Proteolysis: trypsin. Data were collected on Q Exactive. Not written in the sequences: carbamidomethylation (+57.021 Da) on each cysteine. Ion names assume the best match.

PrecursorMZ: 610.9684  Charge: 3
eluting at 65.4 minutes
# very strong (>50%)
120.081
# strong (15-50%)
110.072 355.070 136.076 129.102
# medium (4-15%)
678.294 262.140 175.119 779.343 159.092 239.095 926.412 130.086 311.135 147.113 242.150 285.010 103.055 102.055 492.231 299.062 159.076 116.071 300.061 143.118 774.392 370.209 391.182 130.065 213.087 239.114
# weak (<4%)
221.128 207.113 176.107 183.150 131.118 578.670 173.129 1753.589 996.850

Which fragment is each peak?
120.081: Imm-F, 129.102: y1-H2O, 678.294: y6, 262.140: y2, 779.343: y7, 926.412: y8, 130.086: y1-NH3, 147.113: y1, 242.150: b2, 102.055: Imm-E, 492.231: y4, 159.076: int TG, 774.392: b7-H2O, 370.209: b3, 391.182: y3

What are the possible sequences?
IQQAFFGLFTGETEDK, probability 99%

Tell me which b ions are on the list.
b2 and b3.

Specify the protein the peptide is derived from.
Branched-chain-amino-acid aminotransferase (ilvE, P0AB82), residues 285 to 300.

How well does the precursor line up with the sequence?
Referenced to the computed m/z of 610.9685, the error is -0.1 ppm.

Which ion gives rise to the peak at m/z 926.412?
Peak at m/z 926.412, assigned y8: the last 8 residues (FTGETEDK), charge 1+.